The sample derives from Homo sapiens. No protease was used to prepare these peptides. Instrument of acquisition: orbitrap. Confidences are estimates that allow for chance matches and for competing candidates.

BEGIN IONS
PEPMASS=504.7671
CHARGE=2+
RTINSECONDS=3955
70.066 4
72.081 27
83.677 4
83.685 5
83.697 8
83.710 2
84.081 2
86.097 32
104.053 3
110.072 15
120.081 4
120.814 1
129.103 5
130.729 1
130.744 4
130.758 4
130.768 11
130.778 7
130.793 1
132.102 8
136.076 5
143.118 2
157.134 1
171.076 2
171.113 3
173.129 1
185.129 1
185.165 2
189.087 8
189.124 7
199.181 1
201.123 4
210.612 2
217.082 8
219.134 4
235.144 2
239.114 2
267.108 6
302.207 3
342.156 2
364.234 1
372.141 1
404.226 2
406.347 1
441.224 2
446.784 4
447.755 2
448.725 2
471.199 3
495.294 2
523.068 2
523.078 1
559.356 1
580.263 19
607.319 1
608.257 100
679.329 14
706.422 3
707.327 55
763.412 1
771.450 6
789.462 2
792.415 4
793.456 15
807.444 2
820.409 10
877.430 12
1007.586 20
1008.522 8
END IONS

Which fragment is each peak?
132.102 = y1 +L, 189.124 = y2 +G, 302.207 = y3 +L, 267.108 = b2 +HE, 471.199 = b4 +FG, 608.257 = b5 +H, 707.327 = b6 +V, 820.409 = b7 +L, 877.430 = b8 +G, 171.113 = y2-H2O, 239.114 = a2, 580.263 = a5, 679.329 = a6, 792.415 = a7, 1008.522 = prec, 342.156 = FGH internal, 441.224 = FGHV internal, 72.081 = Imm-V, 86.097 = Imm-L/I, 110.072 = Imm-H, 120.081 = Imm-F

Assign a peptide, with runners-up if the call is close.
* HEFGHVLGL 99%

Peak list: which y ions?
y1, y2 and y3.

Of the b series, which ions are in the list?
b2, b4, b5, b6, b7 and b8.

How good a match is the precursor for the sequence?
The calculated value is m/z 504.7667, and the resulting error is +0.8 ppm.